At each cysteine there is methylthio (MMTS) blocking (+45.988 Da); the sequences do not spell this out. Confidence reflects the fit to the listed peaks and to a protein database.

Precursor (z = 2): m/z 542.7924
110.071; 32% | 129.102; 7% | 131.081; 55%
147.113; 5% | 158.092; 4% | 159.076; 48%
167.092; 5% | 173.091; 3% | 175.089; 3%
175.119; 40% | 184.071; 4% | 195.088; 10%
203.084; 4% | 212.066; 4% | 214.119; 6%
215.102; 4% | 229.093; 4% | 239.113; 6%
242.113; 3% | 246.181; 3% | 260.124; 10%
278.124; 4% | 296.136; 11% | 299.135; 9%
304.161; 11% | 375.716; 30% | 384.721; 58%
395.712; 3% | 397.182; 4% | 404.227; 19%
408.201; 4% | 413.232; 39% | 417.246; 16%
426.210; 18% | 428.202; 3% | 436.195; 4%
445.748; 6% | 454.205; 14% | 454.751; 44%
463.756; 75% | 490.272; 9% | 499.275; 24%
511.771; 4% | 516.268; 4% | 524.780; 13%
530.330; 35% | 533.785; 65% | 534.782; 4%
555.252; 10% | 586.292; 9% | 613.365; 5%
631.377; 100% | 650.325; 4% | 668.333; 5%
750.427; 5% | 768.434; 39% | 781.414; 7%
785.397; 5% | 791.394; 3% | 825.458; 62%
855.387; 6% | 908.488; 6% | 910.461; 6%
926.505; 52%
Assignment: SATGHTLLER, probability 0.99
Mods: none; Molecular formula: C45H77N15O16; Calculated mass: 1083.5673 Da; Backbone bonds with an ion: 9 of 9; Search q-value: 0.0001; From protein: Acyl-CoA synthetase family member 3 (Acsf3, D3ZUX7); Location: 428-437; Measured neutral mass: 1083.570 Da
Peak identities: {"immonium H": 110.071, "a2": 131.081, "y1-NH3": 158.092, "b2": 159.076, "int GH-CO": 167.092, "int AT": 173.091, "y1": 175.119, "int GH": 195.088, "int HT": 239.113, "b3-H2O": 242.113, "b3": 260.124, "int TGH-H2O": 278.124, "int TGH": 296.136, "b4-H2O": 299.135, "y2": 304.161, "y6-H2O^2+": 375.716, "y6^2+": 384.721, "int TGHT": 397.182, "y7-H2O^2+": 404.227, "y7^2+": 413.232, "y3": 417.246, "a5": 426.210, "b5-H2O": 436.195, "b5": 454.205, "y8-H2O^2+": 454.751, "y8^2+": 463.756, "y9-H2O^2+": 490.272, "y9^2+": 499.275, "y4": 530.330, "precursor-H2O^2+": 533.785, "b6": 555.252, "y5-H2O": 613.365, "y5": 631.377, "b7-H2O": 650.325, "b7": 668.333, "y6-H2O": 750.427, "y6": 768.434, "b8": 781.414, "y7": 825.458, "y8-H2O": 908.488, "b9": 910.461, "y8": 926.505}

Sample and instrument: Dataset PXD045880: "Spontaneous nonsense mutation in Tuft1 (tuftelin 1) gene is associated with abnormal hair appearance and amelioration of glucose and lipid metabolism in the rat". The sample was sourced from Rattus norvegicus. The sample: strain: BXH6 recombinant inbred; material: liver; genotype: Tuft1 nonsense mutant. The proteins were cleaved with trypsin. The instrument was Orbitrap Exploris 480, and the fragmentation method was HCD.